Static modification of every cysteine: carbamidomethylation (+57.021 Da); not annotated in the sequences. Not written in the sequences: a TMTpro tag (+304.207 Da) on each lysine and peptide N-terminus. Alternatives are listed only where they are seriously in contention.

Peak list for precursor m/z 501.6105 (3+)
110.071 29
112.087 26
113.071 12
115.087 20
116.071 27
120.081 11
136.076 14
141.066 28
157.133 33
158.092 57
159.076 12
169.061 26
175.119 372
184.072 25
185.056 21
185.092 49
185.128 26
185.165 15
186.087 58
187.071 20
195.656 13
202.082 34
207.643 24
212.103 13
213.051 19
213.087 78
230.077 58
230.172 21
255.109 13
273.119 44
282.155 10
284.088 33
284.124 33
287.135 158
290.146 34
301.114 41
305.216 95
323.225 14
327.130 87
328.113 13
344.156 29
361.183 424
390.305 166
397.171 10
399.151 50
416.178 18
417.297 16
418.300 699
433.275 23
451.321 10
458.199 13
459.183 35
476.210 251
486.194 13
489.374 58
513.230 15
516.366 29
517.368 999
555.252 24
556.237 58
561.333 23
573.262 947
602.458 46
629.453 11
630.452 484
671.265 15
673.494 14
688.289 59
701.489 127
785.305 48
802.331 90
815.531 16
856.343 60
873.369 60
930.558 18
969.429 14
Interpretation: IVLANDPDADR
Estimated confidence: 0.99
PTMs: only the fixed ones
Formula: C58[13C]7H108N16[15N]2O22
Precursor mass error: +2.4 ppm
Matched intensity: 92%
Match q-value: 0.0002
Species: Homo sapiens
Ion assignments: imm. R-NH3 at 112.087, internal-LA-CO at 157.133, y1-NH3 at 158.092, internal-DA-CO at 159.076, y1 at 175.119, internal-DP-CO at 185.092, internal-LA at 185.128, internal-AN at 186.087, internal-DA at 187.071, internal-ND-CO at 202.082, internal-DP at 213.087, internal-ND at 230.077, y2-NH3 at 273.119, internal-PDA at 284.124, y5^2 at 287.135, y2 at 290.146, internal-AND at 301.114, intact tag at 305.216, internal-NDP at 327.130, internal-DPD at 328.113, y3-NH3 at 344.156, y3 at 361.183, a1 at 390.305, internal-DPDA at 399.151, b1 at 418.300, y4-H2O at 458.199, y4-NH3 at 459.183, y4 at 476.210, a2 at 489.374, b2 at 517.368, y5-H2O at 555.252, y5-NH3 at 556.237, y5 at 573.262, a3 at 602.458, b3 at 630.452, y6-NH3 at 671.265, a4 at 673.494, y6 at 688.289, b4 at 701.489, y7-NH3 at 785.305, y7 at 802.331, b5 at 815.531, y8-NH3 at 856.343, y8 at 873.369, b6 at 930.558, y9-NH3 at 969.429

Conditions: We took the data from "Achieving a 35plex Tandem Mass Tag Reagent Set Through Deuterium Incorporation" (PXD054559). Organism of origin: Homo sapiens. Protein digestion was performed with trypsin. Fragmentation: HCD.